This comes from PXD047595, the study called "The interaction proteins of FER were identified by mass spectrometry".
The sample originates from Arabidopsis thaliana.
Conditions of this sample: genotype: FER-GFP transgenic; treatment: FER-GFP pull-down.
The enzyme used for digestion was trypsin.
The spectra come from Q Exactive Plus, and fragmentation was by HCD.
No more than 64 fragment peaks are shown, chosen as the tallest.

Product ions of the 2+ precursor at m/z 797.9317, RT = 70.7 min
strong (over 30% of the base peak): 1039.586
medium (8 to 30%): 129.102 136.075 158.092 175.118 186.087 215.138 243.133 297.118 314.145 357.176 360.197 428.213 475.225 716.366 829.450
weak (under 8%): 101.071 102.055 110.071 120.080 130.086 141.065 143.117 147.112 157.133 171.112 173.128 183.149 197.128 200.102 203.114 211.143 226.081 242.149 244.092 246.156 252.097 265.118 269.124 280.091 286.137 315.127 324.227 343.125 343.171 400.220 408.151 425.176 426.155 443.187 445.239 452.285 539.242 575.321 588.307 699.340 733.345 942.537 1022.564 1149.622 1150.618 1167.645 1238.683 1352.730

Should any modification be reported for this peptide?
Nope.

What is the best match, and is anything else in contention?
IENAQPILQIDNAR
How sure: near certain

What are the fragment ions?
101.071 is imm Q; 102.055 is imm E; 158.092 is y1-NH3; 175.118 is y1; 183.149 is int. PI-CO; 186.087 is int. NA; 200.102 is int. AQ; 211.143 is int. PI; 215.138 is a2; 226.081 is int. EN-H2O; 242.149 is int. LQ; 243.133 is b2; 244.092 is int. EN; 246.156 is y2; 297.118 is int. ENA-H2O; 314.145 is int. NAQ; 315.127 is int. ENA; 324.227 is int. PIL; 343.171 is y3-NH3; 357.176 is b3; 360.197 is y3; 400.220 is a4; 428.213 is b4; 443.187 is int. ENAQ; 452.285 is int. QPIL; 475.225 is y4; 539.242 is b5-NH3; 575.321 is y10-H2O++; 588.307 is y5; 699.340 is y6-NH3; 716.366 is y6; 829.450 is y7; 942.537 is y8; 1022.564 is y9-NH3; 1039.586 is y9; 1150.618 is y10-NH3; 1167.645 is y10; 1238.683 is y11; 1352.730 is y12

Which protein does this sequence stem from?
Keratin, type I cytoskeletal 16 (KRT16, P08779, Homo sapiens), residues 183 to 196.

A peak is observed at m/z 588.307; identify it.
Peak at m/z 588.307, assigned y5: the last 5 residues (IDNAR), charge 1+.